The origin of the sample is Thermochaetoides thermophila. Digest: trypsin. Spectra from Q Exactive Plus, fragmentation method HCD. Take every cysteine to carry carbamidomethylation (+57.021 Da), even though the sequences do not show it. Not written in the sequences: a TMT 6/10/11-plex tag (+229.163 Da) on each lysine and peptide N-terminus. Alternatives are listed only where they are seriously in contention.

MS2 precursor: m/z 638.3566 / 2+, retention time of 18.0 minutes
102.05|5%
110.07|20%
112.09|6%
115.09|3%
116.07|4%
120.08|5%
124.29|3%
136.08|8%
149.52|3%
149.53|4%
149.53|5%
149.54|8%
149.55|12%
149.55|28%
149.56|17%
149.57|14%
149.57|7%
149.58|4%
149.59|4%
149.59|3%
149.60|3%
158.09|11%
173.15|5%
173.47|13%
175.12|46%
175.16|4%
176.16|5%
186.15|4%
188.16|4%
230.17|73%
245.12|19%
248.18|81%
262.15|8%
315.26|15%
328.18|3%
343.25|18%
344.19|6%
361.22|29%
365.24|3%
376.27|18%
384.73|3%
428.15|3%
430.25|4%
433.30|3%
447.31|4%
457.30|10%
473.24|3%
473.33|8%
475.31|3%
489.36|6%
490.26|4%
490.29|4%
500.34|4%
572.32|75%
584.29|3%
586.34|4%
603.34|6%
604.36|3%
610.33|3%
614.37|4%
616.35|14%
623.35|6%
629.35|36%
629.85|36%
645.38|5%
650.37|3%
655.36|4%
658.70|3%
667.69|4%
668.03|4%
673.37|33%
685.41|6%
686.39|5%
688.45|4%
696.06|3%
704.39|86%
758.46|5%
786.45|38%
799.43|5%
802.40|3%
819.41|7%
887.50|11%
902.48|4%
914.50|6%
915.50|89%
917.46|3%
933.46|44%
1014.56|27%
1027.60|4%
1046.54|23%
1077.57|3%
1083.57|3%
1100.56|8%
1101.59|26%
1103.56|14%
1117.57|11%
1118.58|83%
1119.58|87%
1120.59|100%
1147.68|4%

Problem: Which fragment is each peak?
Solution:
102.05	imm(E)
112.09	imm(R-NH3)
158.09	y1-NH3+
175.12	y1+
230.17	tag ion
245.12	y2-NH3+
262.15	y2+
315.26	a1+
343.25	b1+
344.19	y3-NH3+
361.22	y3+
457.30	b2+
473.24	y4-NH3+
490.26	y4+
572.32	b3+
603.34	y5+
629.35	prec-H2O++
629.85	prec-NH3++
645.38	a4+
655.36	b4-H2O+
673.37	b4+
686.39	y6-H2O+
704.39	y6+
758.46	a5+
786.45	b5+
802.40	y7-NH3+
819.41	y7+
887.50	a6+
915.50	b6+
933.46	y8+
1014.56	b7+
1101.59	b8+

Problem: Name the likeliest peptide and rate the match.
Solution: LNDTLEVSR [99%]

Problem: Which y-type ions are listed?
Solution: y1, y2, y3, y4, y5, y6, y7 and y8.

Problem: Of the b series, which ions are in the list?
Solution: b1, b2, b3, b4, b5, b6, b7 and b8.